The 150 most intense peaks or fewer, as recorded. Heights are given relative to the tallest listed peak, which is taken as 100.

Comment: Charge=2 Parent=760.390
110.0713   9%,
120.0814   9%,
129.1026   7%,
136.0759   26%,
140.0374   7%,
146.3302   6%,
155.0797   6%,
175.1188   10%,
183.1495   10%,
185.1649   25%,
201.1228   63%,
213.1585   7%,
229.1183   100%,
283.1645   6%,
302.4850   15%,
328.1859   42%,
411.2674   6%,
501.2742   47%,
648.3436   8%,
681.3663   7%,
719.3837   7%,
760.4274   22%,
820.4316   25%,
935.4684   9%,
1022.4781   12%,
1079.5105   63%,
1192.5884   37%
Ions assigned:
120.0814: Imm-F
175.1188: y1
185.1649: LV-CO internal
201.1228: a2
213.1585: LV internal
229.1183: b2
328.1859: b3
501.2742: y4
648.3436: y5
719.3837: y6
820.4316: y7
1079.5105: y10
1192.5884: y11
Sequence: DLVLGSDTAFPTQR - firm, 99%
Modifications: none | Calculated mass: 1518.7678 Da | Explained intensity: 75% | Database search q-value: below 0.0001 | Neutral mass: 1518.765 Da

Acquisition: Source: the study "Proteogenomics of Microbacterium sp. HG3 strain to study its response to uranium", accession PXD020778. Sampled organism(s): Microbacterium sp. The sample: strain: HG3. The proteins had been digested by trypsin. Source instrument: Q Exactive HF.